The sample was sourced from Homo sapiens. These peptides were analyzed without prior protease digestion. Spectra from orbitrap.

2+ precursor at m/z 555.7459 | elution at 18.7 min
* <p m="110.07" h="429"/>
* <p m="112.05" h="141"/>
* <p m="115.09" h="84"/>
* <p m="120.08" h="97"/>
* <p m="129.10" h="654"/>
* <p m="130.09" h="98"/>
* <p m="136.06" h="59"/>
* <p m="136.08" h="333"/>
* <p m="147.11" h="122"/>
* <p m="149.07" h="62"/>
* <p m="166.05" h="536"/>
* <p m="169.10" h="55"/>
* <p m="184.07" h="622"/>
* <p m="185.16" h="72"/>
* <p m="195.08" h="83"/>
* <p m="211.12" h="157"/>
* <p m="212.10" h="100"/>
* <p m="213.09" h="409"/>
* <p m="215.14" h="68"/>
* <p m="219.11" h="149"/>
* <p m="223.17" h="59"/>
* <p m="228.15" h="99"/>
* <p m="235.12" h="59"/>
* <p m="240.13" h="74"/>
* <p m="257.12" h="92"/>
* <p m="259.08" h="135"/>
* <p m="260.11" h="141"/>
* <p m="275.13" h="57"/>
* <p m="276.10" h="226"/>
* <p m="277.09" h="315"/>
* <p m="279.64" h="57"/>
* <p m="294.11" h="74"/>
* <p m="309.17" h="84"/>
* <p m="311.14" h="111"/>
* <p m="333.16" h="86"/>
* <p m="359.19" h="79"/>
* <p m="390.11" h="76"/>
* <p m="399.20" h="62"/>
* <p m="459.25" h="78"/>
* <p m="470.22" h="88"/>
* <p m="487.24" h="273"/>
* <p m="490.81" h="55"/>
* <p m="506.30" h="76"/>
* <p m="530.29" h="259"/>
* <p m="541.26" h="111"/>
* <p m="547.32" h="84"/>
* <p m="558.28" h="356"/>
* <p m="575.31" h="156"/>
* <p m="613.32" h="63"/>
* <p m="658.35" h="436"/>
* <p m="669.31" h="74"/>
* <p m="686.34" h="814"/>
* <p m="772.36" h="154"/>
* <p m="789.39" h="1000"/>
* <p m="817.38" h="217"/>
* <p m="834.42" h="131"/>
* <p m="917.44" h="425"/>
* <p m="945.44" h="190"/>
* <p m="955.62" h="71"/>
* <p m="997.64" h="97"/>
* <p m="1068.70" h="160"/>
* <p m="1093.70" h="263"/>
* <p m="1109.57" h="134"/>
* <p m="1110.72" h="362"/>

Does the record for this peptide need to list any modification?
Yes, it has oxidation on M9.

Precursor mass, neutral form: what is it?
M = (m/z − 1.00728) × 2 = 1109.477 Da.

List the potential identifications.
1. ARMQAQMQM[+15.9949]	99%

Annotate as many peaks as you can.
y1 +M[+15.9949] at 166.05, y2 +Q at 294.11, b2 +AR at 228.15, b3 +M at 359.19, b4 +Q at 487.24, b5 +A at 558.28, b5^2 at 279.64, b6 +Q at 686.34, b7 +M at 817.38, b8 +Q at 945.44, y2-H2O at 276.10, y2-NH3 at 277.09, b2-NH3 at 211.12, b4-NH3 at 470.22, b4-H2O^2 at 235.12, b5-NH3 at 541.26, b6-NH3 at 669.31, a4 at 459.25, a5 at 530.29, a6 at 658.35, a7 at 789.39, a8 at 917.44

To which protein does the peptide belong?
Septin-2 (SEPTIN2, Q15019), residues 337 to 345.

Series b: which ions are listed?
b2, b3, b4, b5, b6, b7 and b8.

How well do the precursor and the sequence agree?
Theoretical m/z = 555.7463, thus error = -0.7 ppm.

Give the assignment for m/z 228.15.
Identity of m/z 228.15: b2 - the first 2 residues (AR), charge 1+.